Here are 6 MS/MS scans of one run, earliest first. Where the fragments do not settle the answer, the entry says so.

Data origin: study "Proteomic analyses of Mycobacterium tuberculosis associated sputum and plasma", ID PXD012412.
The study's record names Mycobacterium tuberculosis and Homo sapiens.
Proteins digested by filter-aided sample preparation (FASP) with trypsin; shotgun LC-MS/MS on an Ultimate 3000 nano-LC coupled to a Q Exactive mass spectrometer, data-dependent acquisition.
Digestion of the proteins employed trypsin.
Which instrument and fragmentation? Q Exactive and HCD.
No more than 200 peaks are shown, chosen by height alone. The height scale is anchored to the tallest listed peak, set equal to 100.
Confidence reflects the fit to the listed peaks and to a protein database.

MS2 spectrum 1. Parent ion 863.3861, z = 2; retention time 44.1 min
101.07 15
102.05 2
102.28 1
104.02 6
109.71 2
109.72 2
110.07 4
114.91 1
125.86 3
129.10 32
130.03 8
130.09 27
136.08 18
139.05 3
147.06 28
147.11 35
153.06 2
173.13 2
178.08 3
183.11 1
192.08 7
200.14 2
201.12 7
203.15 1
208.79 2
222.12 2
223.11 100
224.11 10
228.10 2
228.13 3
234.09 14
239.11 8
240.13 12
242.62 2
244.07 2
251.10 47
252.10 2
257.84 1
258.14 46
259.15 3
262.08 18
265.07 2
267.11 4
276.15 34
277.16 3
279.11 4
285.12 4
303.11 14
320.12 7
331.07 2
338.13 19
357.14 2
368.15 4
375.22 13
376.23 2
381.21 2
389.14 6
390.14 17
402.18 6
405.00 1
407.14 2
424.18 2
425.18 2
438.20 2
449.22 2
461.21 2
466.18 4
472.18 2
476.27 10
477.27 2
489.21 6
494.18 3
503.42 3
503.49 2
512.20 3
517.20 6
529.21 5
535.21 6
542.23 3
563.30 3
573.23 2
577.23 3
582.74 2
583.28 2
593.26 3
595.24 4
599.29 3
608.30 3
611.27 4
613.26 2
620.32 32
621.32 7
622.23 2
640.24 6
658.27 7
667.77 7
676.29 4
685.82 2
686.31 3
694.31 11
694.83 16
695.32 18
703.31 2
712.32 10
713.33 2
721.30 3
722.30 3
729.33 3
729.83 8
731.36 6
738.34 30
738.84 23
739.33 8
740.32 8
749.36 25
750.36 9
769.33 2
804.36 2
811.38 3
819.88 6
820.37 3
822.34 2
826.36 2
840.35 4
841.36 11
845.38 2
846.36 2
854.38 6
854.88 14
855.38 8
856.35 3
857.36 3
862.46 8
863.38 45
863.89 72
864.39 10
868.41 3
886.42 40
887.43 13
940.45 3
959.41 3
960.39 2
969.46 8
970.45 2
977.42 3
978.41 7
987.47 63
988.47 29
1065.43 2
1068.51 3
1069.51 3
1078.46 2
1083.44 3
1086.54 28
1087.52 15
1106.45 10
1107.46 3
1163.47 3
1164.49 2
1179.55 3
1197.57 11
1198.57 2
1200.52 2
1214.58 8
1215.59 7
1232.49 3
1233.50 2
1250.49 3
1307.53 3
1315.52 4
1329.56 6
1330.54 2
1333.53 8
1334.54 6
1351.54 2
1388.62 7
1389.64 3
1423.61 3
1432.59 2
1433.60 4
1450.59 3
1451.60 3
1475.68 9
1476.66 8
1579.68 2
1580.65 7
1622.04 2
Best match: no confident match

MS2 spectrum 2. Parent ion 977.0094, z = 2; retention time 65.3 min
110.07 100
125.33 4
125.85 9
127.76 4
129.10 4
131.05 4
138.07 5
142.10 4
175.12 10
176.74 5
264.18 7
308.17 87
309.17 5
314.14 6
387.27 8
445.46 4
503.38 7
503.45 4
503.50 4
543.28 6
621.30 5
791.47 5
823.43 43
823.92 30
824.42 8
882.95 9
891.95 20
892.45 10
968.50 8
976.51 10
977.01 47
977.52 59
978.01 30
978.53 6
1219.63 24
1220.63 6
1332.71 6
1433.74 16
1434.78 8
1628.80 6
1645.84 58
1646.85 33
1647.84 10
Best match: LGHPDTLNQGEFKELVR [0.90]
Bond coverage: 7 of 16 | Source protein: Protein S100-A9 (S100A9, P06702) | Protein's organism: Homo sapiens
Peak assignments:
mz,ion
175.12,y1
387.27,y3
791.47,y6
1219.63,y10
1332.71,y11
1645.84,y14
823.43,y14^2+
891.95,y15^2+
308.17,b3
621.30,b6
1628.80,y14-NH3
882.95,y15-H2O^2+
968.50,prec-NH3^2+
977.01,prec^2+
110.07,H immonium
309.17,b3 13C
823.92,y14^2+ 13C
824.42,y14^2+ 13C2
892.45,y15^2+ 13C
1220.63,y10 13C
1646.85,y14 13C
1647.84,y14 13C2

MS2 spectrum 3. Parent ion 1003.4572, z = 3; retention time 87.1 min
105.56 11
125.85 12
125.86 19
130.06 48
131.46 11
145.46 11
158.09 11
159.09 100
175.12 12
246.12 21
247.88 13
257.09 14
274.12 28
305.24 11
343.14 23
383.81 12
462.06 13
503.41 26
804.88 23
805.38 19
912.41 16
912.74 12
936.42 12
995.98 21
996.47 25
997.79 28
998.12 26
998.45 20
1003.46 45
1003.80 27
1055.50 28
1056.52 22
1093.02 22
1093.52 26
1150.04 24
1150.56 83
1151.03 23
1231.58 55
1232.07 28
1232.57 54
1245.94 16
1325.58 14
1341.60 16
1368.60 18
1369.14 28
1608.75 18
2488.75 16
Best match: WSSWYNGHRPEPGLGGGDFETFENLR [0.90]
Bond coverage: 9 of 25 | Source protein: Mucin-5B (MUC5B, Q9HC84) | Protein's organism: Homo sapiens
Peak assignments:
mz,ion
175.12,y1
1055.50,y8
1341.60,y12
1608.75,y15
804.88,y15^2+
995.98,y18^2+
1093.02,y20^2+
1150.04,y21^2+
1231.58,y22^2+
274.12,b2
343.14,b3-H2O
246.12,a2
997.79,prec-NH3^3+
1003.46,prec^3+
159.09,W immonium
805.38,y15^2+ 13C
998.12,prec-NH3^3+ 13C
998.45,prec-NH3^3+ 13C2
1003.80,prec^3+ 13C
1056.52,y8 13C
1093.52,y20^2+ 13C

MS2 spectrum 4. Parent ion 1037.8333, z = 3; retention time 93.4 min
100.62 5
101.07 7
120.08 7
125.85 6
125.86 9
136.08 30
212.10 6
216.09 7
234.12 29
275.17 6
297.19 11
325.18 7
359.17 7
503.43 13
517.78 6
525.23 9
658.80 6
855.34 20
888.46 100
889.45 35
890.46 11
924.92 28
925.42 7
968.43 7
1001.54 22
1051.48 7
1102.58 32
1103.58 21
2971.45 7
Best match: NFPPSQDASGDLYTTSSQLTLPATQCLAGK [0.60]
Peak assignments:
mz,ion
275.17,y3
888.46,y9
1001.54,y10
1102.58,y11
359.17,b3
234.12,a2
216.09,internal SQ
525.23,internal PPSQD
101.07,Q immonium
120.08,F immonium
136.08,Y immonium
889.45,y9 13C
890.46,y9 13C2
1103.58,y11 13C

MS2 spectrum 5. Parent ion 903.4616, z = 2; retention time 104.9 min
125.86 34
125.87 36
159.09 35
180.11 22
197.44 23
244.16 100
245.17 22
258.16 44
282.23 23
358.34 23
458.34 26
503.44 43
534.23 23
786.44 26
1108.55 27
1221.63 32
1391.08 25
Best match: WVDIALECERYLAPK [0.60]
Peak assignments:
mz,ion
244.16,y2
1108.55,y9
1221.63,y10
258.16,a2
159.09,W immonium
245.17,y2 13C

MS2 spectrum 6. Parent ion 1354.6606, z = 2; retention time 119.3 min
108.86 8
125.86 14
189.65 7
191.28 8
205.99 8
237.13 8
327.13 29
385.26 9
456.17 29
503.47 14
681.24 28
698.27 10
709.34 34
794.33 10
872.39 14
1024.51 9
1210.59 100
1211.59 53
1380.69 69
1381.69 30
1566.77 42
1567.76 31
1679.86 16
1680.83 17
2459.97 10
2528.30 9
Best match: FAPDNEQNILWGLPLQYGWQYR [0.90]
Bond coverage: 6 of 21 | Source protein: Protein LEG1 homolog (LEG1, Q6P5S2) | Protein's organism: Homo sapiens
Peak assignments:
mz,ion
709.34,y5
872.39,y6
1210.59,y9
1380.69,y11
1566.77,y12
1679.86,y13
327.13,internal PDN
456.17,internal PDNE
698.27,internal PDNEQN
1211.59,y9 13C
1381.69,y11 13C